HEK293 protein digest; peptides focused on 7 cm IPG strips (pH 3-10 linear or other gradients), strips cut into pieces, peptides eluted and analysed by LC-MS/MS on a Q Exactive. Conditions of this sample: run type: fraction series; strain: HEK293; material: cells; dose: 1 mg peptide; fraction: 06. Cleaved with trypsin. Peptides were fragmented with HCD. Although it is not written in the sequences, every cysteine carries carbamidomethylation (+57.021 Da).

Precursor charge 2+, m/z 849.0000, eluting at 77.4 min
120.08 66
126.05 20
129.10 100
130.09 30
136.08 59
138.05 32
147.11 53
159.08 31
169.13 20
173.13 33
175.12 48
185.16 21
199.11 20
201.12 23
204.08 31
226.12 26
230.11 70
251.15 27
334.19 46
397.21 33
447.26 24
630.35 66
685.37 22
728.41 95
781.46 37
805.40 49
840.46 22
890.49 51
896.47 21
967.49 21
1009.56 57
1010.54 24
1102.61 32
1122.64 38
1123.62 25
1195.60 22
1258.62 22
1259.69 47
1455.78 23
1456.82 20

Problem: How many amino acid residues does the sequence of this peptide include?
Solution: Peptide length = 15 residues.

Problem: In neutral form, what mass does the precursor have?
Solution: In daltons, 1695.985, from (m/z − 1.00728) × 2.

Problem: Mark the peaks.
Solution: 129.10 y(1)-H2O, 728.41 y(13)++, 630.35 y(11)++, 136.08 Imm-Y, 1009.56 y(9), 147.11 y(1), 334.19 internal PVH, 1122.64 y(10), 397.21 y(3), 130.09 y(1)-NH3, 896.47 y(8)

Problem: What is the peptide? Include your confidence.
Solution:
- KLPVHILDGLTLSYK, probability 99%

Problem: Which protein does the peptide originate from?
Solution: Gamma-tubulin complex component 5 (TUBGCP5, Q96RT8), residues 790 to 804.